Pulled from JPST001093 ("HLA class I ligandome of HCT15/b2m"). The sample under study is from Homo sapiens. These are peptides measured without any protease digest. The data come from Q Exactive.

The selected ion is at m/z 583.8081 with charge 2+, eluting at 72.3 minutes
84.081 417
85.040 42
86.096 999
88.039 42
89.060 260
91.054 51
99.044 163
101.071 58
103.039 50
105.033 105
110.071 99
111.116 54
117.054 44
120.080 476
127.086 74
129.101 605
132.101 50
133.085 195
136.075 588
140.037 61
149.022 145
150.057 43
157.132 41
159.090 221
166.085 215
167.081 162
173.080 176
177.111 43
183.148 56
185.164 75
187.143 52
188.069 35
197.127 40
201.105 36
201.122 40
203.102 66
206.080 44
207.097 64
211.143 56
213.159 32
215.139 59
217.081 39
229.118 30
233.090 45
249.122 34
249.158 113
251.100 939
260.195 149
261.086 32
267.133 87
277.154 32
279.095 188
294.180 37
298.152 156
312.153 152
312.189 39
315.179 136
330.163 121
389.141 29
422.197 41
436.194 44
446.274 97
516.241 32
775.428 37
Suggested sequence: DYIDTIWKI
Est. probability: 98%
Other possibilities: nothing close
Calculated monoisotopic mass: 1165.6019 Da; Matched intensity: 46%; Cleavages seen: 5 of 8; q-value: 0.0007; Protein's organism: Homo sapiens; Residues the ladder does not order: D1-Y2, D4-I6
Annotated peaks:
84.081 417 immonium K-NH3
85.040 42 ?
86.096 999 immonium L/I
88.039 42 a1
89.060 260 ?
91.054 51 ?
99.044 163 ?
101.071 58 ?
103.039 50 ?
105.033 105 ?
110.071 99 ?
111.116 54 ?
117.054 44 ?
120.080 476 ?
127.086 74 ?
129.101 605 ?
132.101 50 y1
133.085 195 ?
136.075 588 immonium Y
140.037 61 ?
149.022 145 ?
150.057 43 ?
157.132 41 ?
159.090 221 immonium W
166.085 215 ?
167.081 162 ?
173.080 176 ?
177.111 43 ?
183.148 56 ?
185.164 75 ?
187.143 52 ?
188.069 35 ?
197.127 40 ?
201.105 36 ?
201.122 40 ?
203.102 66 ?
206.080 44 ?
207.097 64 ?
211.143 56 ?
213.159 32 ?
215.139 59 ?
217.081 39 ?
229.118 30 ?
233.090 45 ?
249.122 34 ?
249.158 113 ?
251.100 939 a2
260.195 149 y2
261.086 32 b2-H2O
267.133 87 ?
277.154 32 ?
279.095 188 b2
294.180 37 ?
298.152 156 ?
312.153 152 IDT-H2O internal
312.189 39 ?
315.179 136 ?
330.163 121 IDT internal
389.141 29 ?
422.197 41 ?
436.194 44 ?
446.274 97 y3
516.241 32 DTIW internal
775.428 37 y6